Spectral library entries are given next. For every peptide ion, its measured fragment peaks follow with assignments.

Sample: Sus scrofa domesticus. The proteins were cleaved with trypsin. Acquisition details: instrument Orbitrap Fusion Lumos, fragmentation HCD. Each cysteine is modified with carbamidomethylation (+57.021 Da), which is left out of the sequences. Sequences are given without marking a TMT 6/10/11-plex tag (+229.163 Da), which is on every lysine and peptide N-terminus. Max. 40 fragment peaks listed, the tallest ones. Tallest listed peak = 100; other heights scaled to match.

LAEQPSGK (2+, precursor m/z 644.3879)
(158.092 | 8)
(175.119 | 30)
(188.159 | 8)
(227.102 | 6)
(230.170 | 100) = cleaved tag
(230.176 | 8)
(272.171 | 9)
(273.212 | 8)
(301.207 | 9)
(301.243 | 9)
(315.259 | 8) = a1
(326.145 | 5)
(329.238 | 7)
(343.254 | 13) = b1
(345.197 | 6)
(358.229 | 5)
(361.182 | 51)
(376.275 | 16) = y1
(402.255 | 19)
(413.166 | 7)
(414.291 | 8) = b2
(487.345 | 8)
(515.339 | 28) = a3
(531.260 | 8)
(543.334 | 17) = b3
(547.246 | 10)
(573.308 | 15)
(617.381 | 31) = y4
(671.391 | 12) = b4
(728.413 | 6) = y5-NH3
(741.433 | 9)
(756.313 | 5)
(773.340 | 8)
(927.496 | 6)
(945.518 | 7) = y7
(987.471 | 5)
(1129.550 | 16)
(1129.640 | 9)
(1132.559 | 9)
(1133.645 | 6)
Certainty: 99%

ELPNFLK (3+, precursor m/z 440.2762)
(120.081 | 49) = imm(F)
(167.081 | 1)
(173.149 | 2)
(175.119 | 2)
(176.160 | 2)
(186.153 | 1)
(188.159 | 2)
(212.103 | 7) = PN internal
(230.170 | 33) = cleaved tag
(233.165 | 2)
(238.127 | 2)
(248.180 | 3)
(314.150 | 18)
(331.218 | 21) = a1
(331.254 | 5)
(358.210 | 4)
(358.229 | 2)
(359.213 | 94) = b1
(359.249 | 3) = y1-NH3
(375.273 | 3)
(376.276 | 93) = y1
(386.260 | 1)
(412.276 | 5)
(426.292 | 2)
(444.302 | 26) = a2
(454.286 | 2) = b2-H2O
(471.294 | 4)
(472.297 | 100) = b2
(489.360 | 34) = y2
(525.360 | 2)
(569.349 | 7) = b3
(636.428 | 6) = y3
(638.371 | 5)
(655.397 | 14) = a4
(682.389 | 1)
(683.392 | 35) = b4
(750.470 | 1) = y4
(802.465 | 5) = a5
(813.434 | 2) = b5-NH3
(830.461 | 1) = b5
Certainty: 99%